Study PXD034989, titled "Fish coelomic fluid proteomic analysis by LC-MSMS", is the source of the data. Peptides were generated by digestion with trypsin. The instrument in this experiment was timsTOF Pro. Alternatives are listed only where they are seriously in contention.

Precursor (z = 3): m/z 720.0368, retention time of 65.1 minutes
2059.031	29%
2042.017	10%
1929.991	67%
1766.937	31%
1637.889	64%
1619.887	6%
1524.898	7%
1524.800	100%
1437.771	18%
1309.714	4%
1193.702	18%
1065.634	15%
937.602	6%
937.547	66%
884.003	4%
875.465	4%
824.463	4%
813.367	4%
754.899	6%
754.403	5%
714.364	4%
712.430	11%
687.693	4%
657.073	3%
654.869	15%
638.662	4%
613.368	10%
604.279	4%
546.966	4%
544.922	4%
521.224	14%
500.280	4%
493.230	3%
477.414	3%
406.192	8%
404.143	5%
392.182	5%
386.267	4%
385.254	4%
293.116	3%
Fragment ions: 385.254 [y3]; 500.280 [y4]; 613.368 [y5]; 712.430 [y6]; 937.547 [y8]; 1065.634 [y9]; 1193.702 [y11]; 654.869 [y12(2+)]; 1437.771 [y13]; 1524.800 [y14]; 1637.889 [y15]; 1766.937 [y16]; 1929.991 [y17]; 2059.031 [y18]; 392.182 [b3]; 521.224 [b4]; 1619.887 [y15-H2O]; 2042.017 [y18-NH3]; 493.230 [a4]; 714.364 [precursor-NH3(3+)]; 293.116 [internal EY]
First choice: VEYELSEDGAKPQVLDLPR
Match confidence: 99%
Other possibilities: -
PTMs: none
Molecular formula: C95H152N24O33
Mass error: -3.1 ppm
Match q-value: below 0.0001
Observed mass: 2157.089 Da
Residues the ladder does not order: G9-A10, P12-Q13, L17-R19